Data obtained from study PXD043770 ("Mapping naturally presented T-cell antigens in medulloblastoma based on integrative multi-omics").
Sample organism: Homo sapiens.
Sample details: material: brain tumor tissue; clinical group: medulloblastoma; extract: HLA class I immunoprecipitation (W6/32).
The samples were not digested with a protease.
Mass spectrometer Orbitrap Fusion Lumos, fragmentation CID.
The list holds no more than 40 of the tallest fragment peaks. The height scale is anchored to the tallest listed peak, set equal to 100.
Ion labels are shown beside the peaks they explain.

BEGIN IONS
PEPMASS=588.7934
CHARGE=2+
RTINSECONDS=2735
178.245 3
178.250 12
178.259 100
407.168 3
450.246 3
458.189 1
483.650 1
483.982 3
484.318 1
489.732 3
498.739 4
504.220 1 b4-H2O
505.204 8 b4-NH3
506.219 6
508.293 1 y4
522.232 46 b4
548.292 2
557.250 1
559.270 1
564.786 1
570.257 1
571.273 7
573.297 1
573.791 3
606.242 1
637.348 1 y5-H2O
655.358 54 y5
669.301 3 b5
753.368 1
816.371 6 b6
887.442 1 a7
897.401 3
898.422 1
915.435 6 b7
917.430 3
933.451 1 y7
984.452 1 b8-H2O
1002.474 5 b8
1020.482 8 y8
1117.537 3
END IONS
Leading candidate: RSYDFFVSR (near certain)
Precursor error: -0.1 ppm
Matched intensity: 46%
Bonds covered: 7 of 8
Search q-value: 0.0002
From protein: Protein EFR3 homolog B (EFR3B, Q9Y2G0)
Neutral mass: 1175.572 Da
Residues whose order the peaks leave open: Y3-D4